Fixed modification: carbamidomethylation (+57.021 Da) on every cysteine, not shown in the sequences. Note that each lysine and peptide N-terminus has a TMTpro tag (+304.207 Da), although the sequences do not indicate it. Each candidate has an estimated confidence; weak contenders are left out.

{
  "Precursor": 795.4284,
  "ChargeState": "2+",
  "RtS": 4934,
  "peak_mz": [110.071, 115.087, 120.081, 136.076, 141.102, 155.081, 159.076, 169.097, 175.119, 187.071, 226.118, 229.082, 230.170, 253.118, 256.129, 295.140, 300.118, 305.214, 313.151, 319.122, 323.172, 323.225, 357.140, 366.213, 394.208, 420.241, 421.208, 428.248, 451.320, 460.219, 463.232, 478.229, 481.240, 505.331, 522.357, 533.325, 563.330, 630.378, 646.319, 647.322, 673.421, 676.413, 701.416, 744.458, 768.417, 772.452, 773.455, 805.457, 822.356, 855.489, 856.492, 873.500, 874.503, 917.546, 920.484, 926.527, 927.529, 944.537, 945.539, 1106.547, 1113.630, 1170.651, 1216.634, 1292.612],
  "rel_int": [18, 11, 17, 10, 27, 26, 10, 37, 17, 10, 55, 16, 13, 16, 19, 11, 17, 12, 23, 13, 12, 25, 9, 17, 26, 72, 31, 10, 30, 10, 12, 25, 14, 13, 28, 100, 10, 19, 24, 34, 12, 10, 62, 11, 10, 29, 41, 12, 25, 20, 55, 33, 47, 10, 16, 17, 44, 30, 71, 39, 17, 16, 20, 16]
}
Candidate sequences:
1) DLPAATAPAGPASF - 0.99
PTMs: only the fixed ones
Precursor error: +0.1 ppm
Explained intensity: 45%
Backbone bonds with an ion: 10 of 13
Order taken from the database: P8-A9, P11-A12, S13-F14
Fragment assignments: 120.081 [imm F], 226.118 [int(PAG)], 253.118 [y2], 256.129 [int(PAS)], 305.214 [tag ion], 313.151 [int(GPAS)], 323.172 [int(PAGP)], 394.208 [int(PAGPA)], 420.241 [b1], 421.208 [y4], 460.219 [y5-18], 478.229 [y5], 481.240 [int(PAGPAS)], 505.331 [a2], 533.325 [b2], 630.378 [b3], 646.319 [y7], 673.421 [a4], 701.416 [b4], 744.458 [a5], 772.452 [b5], 855.489 [b6-18], 873.500 [b6], 926.527 [b7-18], 944.537 [b7]

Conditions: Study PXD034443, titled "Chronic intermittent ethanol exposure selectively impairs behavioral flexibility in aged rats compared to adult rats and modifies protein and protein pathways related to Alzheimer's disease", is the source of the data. Species of origin: Rattus norvegicus. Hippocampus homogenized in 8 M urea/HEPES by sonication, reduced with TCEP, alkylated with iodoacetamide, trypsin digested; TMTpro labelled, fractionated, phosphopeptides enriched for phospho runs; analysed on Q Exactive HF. Experimental condition: material: hippocampus; time: young adult (8 weeks old at start); tmt mix: ethanol gavage and water gavage rats; fraction: 20. Protease for the digest: trypsin. Recorded on Q Exactive HF.